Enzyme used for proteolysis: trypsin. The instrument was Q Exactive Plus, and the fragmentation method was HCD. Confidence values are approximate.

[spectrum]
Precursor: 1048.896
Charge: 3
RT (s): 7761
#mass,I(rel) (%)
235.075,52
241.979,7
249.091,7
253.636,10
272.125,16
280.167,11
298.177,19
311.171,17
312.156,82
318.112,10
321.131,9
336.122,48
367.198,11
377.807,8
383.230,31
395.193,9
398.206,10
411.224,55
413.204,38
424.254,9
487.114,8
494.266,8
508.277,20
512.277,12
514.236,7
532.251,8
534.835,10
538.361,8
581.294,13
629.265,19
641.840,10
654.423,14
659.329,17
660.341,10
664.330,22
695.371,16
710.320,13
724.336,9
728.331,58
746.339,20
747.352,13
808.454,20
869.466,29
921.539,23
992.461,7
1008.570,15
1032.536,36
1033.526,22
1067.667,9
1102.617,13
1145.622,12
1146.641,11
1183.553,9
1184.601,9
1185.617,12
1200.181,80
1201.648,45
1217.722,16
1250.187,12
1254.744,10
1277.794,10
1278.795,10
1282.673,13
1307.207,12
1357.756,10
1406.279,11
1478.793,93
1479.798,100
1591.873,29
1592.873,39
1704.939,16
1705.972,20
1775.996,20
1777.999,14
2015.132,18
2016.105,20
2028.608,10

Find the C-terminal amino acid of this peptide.
Arginine, written R.

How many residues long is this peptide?
Residue count: 29.

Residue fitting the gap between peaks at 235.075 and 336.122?
It works out to 101.047, which fits threonine (T) (residue mass 101.048).

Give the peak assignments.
{"659.329": "y5", "869.466": "y7", "1032.536": "y8", "1145.622": "y9", "1282.673": "y10", "641.840": "y10^2+", "1478.793": "y12", "1591.873": "y13", "1775.996": "y15", "2015.132": "y18", "1307.207": "y24^2+", "235.075": "b2", "336.122": "b3", "746.339": "b7", "272.125": "b3-CH4SO", "318.112": "b3-H2O", "514.236": "b5-H2O", "629.265": "b6-H2O", "728.331": "b7-H2O", "280.167": "int(TPV-H2O)", "298.177": "int(TPV)", "311.171": "int(PAAA)", "312.156": "int(PVD)", "411.224": "int(PVDV)", "413.204": "int(TPVD)", "424.254": "int(PAAAI)", "508.277": "int(PVDVP)", "1479.798": "y12 isotope", "1592.873": "y13 isotope"}

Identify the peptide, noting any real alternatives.
SM(ox)TPVDVPVTSPAAAILPVHIYPLPQQMR
Reliability: high

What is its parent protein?
Caprin-2 (Caprin2, Q05A80), residues 873 to 901.

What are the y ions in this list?
y5, y7, y8, y9, y10, y12, y13, y15, y18 and y24.

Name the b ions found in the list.
b2, b3 and b7.